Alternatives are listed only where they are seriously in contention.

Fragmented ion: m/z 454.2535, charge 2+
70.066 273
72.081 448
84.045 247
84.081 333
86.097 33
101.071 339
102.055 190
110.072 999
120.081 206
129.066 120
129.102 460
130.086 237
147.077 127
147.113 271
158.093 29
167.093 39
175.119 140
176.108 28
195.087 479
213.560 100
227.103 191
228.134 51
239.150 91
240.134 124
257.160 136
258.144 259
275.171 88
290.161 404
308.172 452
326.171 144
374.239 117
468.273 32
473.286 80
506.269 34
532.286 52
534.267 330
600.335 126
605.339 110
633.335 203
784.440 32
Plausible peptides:
#1 HGLPEVQK: 99%
PTMs: none
Formula: C40H66N12O12
Calculated monoisotopic mass: 906.4923 Da
Mass error: +0.1 ppm
Intensity explained: 86%
Bonds covered: 5 of 7
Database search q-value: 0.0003
Neutral mass: 906.492 Da
Interpreted peaks: 147.11 [y1], 275.17 [y2], 374.24 [y3], 600.34 [y5], 195.09 [b2], 308.17 [b3], 534.27 [b5], 633.34 [b6], 129.10 [y1-18], 130.09 [y1-17], 257.16 [y2-18], 258.14 [y2-17], 290.16 [b3-18], 167.09 [a2], 506.27 [a5], 605.34 [a6], 227.10 [int(PE)], 228.13 [int(VQ)], 326.17 [int(PEV)], 70.07 [Imm-P], 72.08 [Imm-V], 84.05 [Imm-E-18], 84.08 [Imm-K-17], 86.10 [Imm-L/I], 101.07 [Imm-Q], 102.06 [Imm-E], 110.07 [Imm-H]

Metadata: Sample from Hyphomicrobium sp. MC8b. Differential label-free shotgun proteomics of the unsequenced dichloromethane-degrading bacterium Hyphomicrobium sp. MC8b grown with dichloromethane or methanol as sole carbon source (five biological replicates each in the study), searched against a pan-proteome database of 13 Hyphomicrobium genomes. The aim was to identify proteins needed for dichloromethane degradation, notably the DcmA dehalogenase. Experimental condition: strain: MC8b; material: cells; medium: mineral minimal medium; time: exponential phase; genome: PRJEB40967. Proteins were proteolysed with trypsin. Instrument = Q Exactive HF.